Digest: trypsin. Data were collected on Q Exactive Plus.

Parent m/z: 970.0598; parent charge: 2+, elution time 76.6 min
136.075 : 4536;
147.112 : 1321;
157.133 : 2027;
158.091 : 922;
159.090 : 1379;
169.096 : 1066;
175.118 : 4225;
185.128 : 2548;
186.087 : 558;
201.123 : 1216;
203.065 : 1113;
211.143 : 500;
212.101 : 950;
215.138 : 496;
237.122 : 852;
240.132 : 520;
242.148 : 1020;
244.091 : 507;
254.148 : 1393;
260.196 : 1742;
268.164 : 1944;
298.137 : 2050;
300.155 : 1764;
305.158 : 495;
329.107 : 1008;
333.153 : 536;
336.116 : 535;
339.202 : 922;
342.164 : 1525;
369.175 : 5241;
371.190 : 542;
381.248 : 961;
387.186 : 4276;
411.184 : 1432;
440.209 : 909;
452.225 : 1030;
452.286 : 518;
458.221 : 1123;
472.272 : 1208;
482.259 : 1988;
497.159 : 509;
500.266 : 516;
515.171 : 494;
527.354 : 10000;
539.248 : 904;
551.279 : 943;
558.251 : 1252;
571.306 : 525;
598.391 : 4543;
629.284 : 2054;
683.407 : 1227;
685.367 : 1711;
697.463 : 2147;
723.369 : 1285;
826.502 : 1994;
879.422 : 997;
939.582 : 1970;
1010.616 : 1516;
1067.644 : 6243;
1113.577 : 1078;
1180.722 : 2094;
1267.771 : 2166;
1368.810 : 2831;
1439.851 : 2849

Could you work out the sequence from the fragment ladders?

The precursor at m/z 970.0598, charge 2+, has a neutral mass of 1938.105 Da.

Stepping through the y ions from the C-terminus, beginning from water plus a proton (19.018):
y1 147.112: +128.094 = K
y2 260.196: +113.084 = L/I
y(n) 527.354: +267.158 = a gap, left open
y(n) 598.391: +71.037 = A
y(n) 697.463: +99.072 = V
y(n) 826.502: +129.039 = E
y(n) 939.582: +113.080 = L/I
y(n) 1010.616: +71.034 = A
y(n) 1067.644: +57.028 = G
y(n) 1180.722: +113.078 = L/I
y(n) 1267.771: +87.049 = S
y(n) 1368.810: +101.039 = T
y(n) 1439.851: +71.041 = A
From the last y ion to the intact peptide (MH+): 499.26 = a gap, left open

The b series is read from the N-terminus and starts from a proton (1.007):
b2 185.128: +184.121 = a gap that fits A + L/I (order open)
b3 300.155: +115.027 = D
b4 387.186: +87.031 = S
b5 500.266: +113.080 = L/I
b6 571.306: +71.040 = A

Partial sequence: {184.121}DSLATSLGALEVA{267.158}LK. L stands for leucine or isoleucine, which have the same mass.

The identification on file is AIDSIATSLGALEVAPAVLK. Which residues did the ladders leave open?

- AI: calculated 184.121, observed 184.121
- PAV: calculated 267.158, observed 267.158
Peptide mass: 1938.104 Da (calculated).

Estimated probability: 0.99
Ion assignments:
ion	m/z
y1+	147.112
a2+	157.133
int AP	169.096
b2+	185.128
int SI	201.123
int DS	203.065
int APA	240.132
int LGA	242.148
y2+	260.196
int VAP	268.164
b3+	300.155
int VAPA	339.202
b4-H2O+	369.175
int GALE	371.190
int PAVL	381.248
b4+	387.186
a5+	472.272
b5-H2O+	482.259
b5+	500.266
y5+	527.354
b6+	571.306
y6+	598.391
y7+	697.463
y8+	826.502
y9+	939.582
y10+	1010.616
y11+	1067.644
y12+	1180.722
y13+	1267.771
y14+	1368.810
y15+	1439.851